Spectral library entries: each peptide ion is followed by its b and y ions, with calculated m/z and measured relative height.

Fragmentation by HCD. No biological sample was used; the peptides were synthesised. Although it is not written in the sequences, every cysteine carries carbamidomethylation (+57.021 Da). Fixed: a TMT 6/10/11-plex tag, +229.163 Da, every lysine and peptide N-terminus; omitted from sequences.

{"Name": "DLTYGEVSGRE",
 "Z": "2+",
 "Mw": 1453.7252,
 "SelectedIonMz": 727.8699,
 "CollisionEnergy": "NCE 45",
 "mz": [148.060,304.162,345.197,361.183,448.215,458.281,547.283,559.329,654.343,722.392,733.348,779.414,896.411,908.456,997.458,1007.525,1110.543,1151.578],
 "i": [6,5,100,6,6,27,16,38,3,12,7,25,4,25,4,3,12,2],
 "ann": ["y1","y2","b1","y3","y4","b2","y5","b3","b10²⁺","b4","y7","b5","y8","b6","y9","b7","y10","b9"]}

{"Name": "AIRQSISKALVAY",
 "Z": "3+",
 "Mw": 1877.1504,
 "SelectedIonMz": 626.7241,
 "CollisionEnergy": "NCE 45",
 "mz": [182.081,253.118,285.700,301.207,349.729,393.245,414.291,449.787,493.303,570.393,671.932,698.451,707.451,763.993,785.483,898.567,985.599],
 "i": [100,27,42,73,13,20,70,9,16,36,74,13,34,13,9,7,24],
 "ann": ["y1","y2","b3²⁺","b1","b4²⁺","b5²⁺","b2","b6²⁺","b7²⁺","b3","b8²⁺","b4","b9²⁺","b10²⁺","b5","b6","b7"]}

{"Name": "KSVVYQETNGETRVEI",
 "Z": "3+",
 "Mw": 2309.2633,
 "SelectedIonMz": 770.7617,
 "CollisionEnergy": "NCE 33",
 "mz": [294.218,337.734,387.268,436.802,516.314,518.334,582.363,587.428,617.362,646.884,697.408,746.404,754.430,773.529,782.940,803.426,847.462,872.597,917.469,1018.516,1035.660,1147.559,1275.618,1438.681,1537.749],
 "i": [7,10,68,100,4,63,82,6,43,76,30,8,19,13,11,25,29,20,22,42,9,30,19,17,8],
 "ann": ["b1²⁺","b2²⁺","b3²⁺","b4²⁺","y4","b5²⁺","b6²⁺","b1","y5","b7²⁺","b8²⁺","y6","b9²⁺","b3","b10²⁺","y7","b11²⁺","b4","y8","y9","b5","y10","y11","y12","y13"]}

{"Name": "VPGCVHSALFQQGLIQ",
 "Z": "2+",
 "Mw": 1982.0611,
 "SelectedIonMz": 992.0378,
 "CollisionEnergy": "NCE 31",
 "mz": [147.076,260.160,329.239,373.245,430.266,483.313,519.274,558.325,575.816,643.344,649.350,686.383,713.379,742.412,777.408,805.919,833.452,862.461,879.471,919.003,966.503,1037.540,1150.624,1297.693,1425.751,1553.810,1654.837],
 "i": [15,19,77,1,2,2,56,5,72,8,33,3,44,18,36,100,1,37,20,7,11,15,19,10,4,1,1],
 "ann": ["y1","y2","b1","y3","y4","b3","b8²⁺","y5","b9²⁺","b4","b10²⁺","y6","b11²⁺","b5","b12²⁺","b13²⁺","y7","b14²⁺","b6","b15²⁺","b7","b8","b9","b10","b11","b12","y15"]}

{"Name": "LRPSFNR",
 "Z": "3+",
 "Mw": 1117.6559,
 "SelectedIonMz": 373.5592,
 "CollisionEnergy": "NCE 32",
 "mz": [175.119,250.181,289.162,298.708,310.661,342.224,343.254,388.712,415.758,436.230,472.779,523.262,620.315],
 "i": [84,57,18,7,25,18,35,10,13,38,37,54,100],
 "ann": ["y1","b2²⁺","y2","b3²⁺","y5²⁺","b4²⁺","b1","y6²⁺","b5²⁺","y3","b6²⁺","y4","y5"]}

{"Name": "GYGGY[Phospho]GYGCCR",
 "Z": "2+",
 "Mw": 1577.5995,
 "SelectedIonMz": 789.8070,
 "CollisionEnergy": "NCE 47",
 "mz": [175.119,287.192,335.150,450.255,495.180,507.276,552.202,564.298,715.265,772.286,807.328,864.349,1027.412],
 "i": [100,87,35,37,14,29,28,77,8,14,17,36,8],
 "ann": ["y1","b1","y2","b2","y3","b3","y4","b4","y5","y6","b5","b6","b7"]}

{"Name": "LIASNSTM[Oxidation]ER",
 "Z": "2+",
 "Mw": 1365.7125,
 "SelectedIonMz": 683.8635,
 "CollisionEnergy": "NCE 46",
 "mz": [175.119,304.162,343.254,456.338,527.375,614.407,728.450,815.482,916.530],
 "i": [79,20,100,54,45,30,23,10,3],
 "ann": ["y1","y2","b1","b2","b3","b4","b5","b6","b7"]}

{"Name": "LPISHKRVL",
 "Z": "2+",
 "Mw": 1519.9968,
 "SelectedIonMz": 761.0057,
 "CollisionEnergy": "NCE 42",
 "mz": [231.170,343.254,387.271,440.307,553.391,567.874,589.882,640.423,645.924,695.458,744.529,777.482,881.588,968.620,1081.704,1178.757],
 "i": [13,92,8,10,7,2,36,8,7,3,7,3,9,11,5,100],
 "ann": ["y2","b1","y3","b2","b3","b6²⁺","y8²⁺","b4","b7²⁺","b8²⁺","y4","b5","y5","y6","y7","y8"]}